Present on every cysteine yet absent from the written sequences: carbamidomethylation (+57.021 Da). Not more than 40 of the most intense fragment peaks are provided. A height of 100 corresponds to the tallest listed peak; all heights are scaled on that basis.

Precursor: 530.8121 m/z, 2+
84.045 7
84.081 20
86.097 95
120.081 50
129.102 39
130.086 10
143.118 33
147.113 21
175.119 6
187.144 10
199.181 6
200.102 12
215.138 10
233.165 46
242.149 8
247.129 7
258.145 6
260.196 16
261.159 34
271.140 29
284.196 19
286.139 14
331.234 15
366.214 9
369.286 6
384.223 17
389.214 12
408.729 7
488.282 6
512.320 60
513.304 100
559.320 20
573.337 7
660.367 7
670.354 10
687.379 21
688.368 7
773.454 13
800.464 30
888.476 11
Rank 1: FLLQAVNQK
Chance of being right: 99%
Not ruled out: -
PTMs: none; Error: +1.9 ppm; Explained intensity: 53%; Bond coverage: 6 of 8; Protein's organism: Homo sapiens; Precursor neutral mass: 1059.610 Da; Stretches of unproven order: F1-L2, N7-Q8
Ions assigned:
- 147.113: y1
- 389.214: y3
- 488.282: y4
- 559.320: y5
- 687.379: y6
- 800.464: y7
- 261.159: b2
- 573.337: b5
- 129.102: y1-H2O
- 130.086: y1-NH3
- 258.145: y2-NH3
- 670.354: y6-NH3
- 233.165: a2
- 200.102: int. QA
- 242.149: int. LQ
- 84.045: Imm-Q-NH3
- 84.081: Imm-K-NH3
- 86.097: Imm-L/I
- 120.081: Imm-F

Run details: Organism: Homo sapiens. Sample conditions: strain: HEK293T; material: cells. For digestion, trypsin was used. Peptide fragmentation: HCD.